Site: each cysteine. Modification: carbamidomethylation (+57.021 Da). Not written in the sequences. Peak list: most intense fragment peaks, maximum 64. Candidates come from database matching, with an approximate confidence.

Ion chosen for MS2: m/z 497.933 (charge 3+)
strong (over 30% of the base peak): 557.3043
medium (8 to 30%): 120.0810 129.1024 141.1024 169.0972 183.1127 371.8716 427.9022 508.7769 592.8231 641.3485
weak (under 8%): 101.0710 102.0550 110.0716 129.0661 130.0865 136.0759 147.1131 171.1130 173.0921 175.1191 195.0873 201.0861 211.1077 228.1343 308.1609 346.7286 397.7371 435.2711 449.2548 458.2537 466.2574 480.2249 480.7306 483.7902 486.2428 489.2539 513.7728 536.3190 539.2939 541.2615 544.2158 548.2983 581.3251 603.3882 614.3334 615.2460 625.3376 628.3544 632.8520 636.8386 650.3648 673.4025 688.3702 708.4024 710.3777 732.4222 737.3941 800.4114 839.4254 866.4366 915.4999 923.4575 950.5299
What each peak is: imm Q (101.0710), imm H (110.0716), int PA-CO (141.1024), int PA (169.0972), y(1)+ (175.1191), a(2)+ (183.1127), b(2)+ (211.1077), b(3)+ (308.1609), y(12)+++ (427.9022), y(8)++ (458.2537), y(4)+ (486.2428), y(9)++ (508.7769), y(10)-H2O++ (548.2983), y(10)++ (557.3043), y(11)++ (592.8231), y(5)+ (614.3334), y(12)++ (641.3485), y(8)+ (915.4999)
Top candidate: (pyro)-QVPAPTSTLKSHSR
Certainty: 90%
PTMs: cyclisation to pyroglutamate on the N-terminus
Molecular formula: C64H106N20O21
Theoretical neutral mass: 1490.7841 Da
Matched intensity: 57%
Bond coverage: 8 of 13
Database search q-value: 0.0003
Precursor neutral mass: 1490.777 Da
Order not shown by the fragments: Q1-V2, S7-L9, S11-S13

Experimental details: Fragment spectra were generated by HCD and measured on Orbitrap Fusion ETD. These are synthetic peptides, not a digest.